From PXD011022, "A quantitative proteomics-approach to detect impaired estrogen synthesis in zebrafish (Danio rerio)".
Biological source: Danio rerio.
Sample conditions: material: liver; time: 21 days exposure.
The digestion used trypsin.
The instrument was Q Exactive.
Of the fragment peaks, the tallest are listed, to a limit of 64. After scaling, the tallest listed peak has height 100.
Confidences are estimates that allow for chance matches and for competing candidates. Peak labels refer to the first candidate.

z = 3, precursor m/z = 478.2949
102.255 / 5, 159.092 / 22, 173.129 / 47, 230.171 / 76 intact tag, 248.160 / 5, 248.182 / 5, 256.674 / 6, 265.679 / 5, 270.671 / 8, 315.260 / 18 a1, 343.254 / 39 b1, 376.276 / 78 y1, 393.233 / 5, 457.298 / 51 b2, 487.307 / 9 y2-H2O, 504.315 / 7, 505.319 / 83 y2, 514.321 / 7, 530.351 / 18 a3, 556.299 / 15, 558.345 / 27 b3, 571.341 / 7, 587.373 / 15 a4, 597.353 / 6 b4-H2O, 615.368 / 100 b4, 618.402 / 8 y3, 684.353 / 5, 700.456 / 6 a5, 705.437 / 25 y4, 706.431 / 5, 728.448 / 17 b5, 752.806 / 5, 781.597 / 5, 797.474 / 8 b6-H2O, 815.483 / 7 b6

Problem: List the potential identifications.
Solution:
1. [+229.1629]-LNTGISLEK[+229.1629] - confident, 99%

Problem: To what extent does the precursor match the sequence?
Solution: Calculated m/z: 478.2974; error: -5.2 ppm.